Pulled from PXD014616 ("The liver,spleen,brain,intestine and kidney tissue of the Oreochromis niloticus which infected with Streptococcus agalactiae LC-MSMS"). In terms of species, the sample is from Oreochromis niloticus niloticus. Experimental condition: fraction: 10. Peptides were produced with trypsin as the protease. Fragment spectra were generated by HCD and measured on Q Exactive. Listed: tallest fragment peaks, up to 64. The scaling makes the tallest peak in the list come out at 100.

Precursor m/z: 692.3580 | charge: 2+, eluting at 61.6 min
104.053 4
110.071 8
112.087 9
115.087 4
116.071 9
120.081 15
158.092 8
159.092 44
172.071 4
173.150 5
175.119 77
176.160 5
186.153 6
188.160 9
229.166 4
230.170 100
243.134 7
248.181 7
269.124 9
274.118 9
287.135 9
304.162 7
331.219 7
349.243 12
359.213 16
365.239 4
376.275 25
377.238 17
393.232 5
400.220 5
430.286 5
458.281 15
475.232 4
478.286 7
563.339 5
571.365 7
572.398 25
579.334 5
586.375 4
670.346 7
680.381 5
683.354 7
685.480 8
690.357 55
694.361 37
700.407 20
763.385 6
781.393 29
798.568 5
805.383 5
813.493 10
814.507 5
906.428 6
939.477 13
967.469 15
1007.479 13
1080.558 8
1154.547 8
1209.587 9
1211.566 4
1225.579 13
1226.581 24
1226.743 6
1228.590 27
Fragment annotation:
y1 175.119
y2 304.162
y5 690.357
y6 805.383
y7 906.428
y8 1007.479
b1 377.238
b2 478.286
b3 579.334
b4 694.361
b5 781.393
b6 967.469
b7 1080.558
y1-NH3 158.092
y2-NH3 287.135
y3-NH3 400.220
b5-H2O 763.385
a1 349.243
a6 939.477
prec-H2O^2+ 683.354
int(IE) 243.134
int(SW) 274.118
imm R-NH3 112.087
imm F 120.081
imm W 159.092
whole tag 230.170
Top candidate: (tmt)-FTTDSWIER (high)
Mods: a TMT 6/10/11-plex tag on the N-terminus
Calculated monoisotopic mass: 1382.7033 Da
Error: -1.4 ppm
Share of listed intensity explained: 60%
Cleavages seen: 8 of 8
Species: Oreochromis niloticus
Observed mass: 1382.701 Da
Order taken from the database: none